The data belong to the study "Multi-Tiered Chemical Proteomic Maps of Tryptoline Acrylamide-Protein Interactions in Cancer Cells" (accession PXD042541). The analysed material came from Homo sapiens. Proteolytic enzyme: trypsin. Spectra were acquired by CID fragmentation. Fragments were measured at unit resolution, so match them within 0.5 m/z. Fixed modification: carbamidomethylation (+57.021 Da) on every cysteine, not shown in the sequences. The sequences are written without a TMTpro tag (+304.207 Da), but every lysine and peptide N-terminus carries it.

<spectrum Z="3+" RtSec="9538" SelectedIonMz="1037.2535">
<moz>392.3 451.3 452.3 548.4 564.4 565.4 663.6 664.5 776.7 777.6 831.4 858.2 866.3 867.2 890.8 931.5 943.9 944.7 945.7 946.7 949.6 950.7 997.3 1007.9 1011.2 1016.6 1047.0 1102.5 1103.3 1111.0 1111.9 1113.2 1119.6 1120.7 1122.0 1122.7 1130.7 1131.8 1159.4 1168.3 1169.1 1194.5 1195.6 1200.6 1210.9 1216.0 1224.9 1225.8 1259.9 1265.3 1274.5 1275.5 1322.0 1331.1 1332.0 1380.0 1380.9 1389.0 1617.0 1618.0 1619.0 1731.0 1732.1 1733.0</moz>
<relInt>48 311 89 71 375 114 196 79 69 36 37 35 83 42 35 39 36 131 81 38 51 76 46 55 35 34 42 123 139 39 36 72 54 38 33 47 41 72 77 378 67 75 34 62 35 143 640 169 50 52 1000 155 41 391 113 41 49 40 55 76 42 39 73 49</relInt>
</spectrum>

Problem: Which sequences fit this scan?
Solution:
* SPLQTIGEEQTQNPYTELLVLK (99%)

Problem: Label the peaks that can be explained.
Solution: b1 (392.3), y1 (451.3), y1 M+1 (452.3), y2 (564.4), y2 M+1 (565.4), y3 (663.6), y3 M+1 (664.5), y4 (776.7), y4 M+1 (777.6), b5 (831.4), b13++ (866.3), b6 (944.7), b6 M+1 (945.7), b8 (1130.7), y9 (1380.0), b12 (1617.0), b13 (1731.0)

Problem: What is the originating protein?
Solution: WD repeat-containing protein 41 (WDR41, Q9HAD4), residues 19 to 40.

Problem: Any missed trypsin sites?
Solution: No missed cleavages.

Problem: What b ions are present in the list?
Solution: b1, b5, b6, b8, b12 and b13.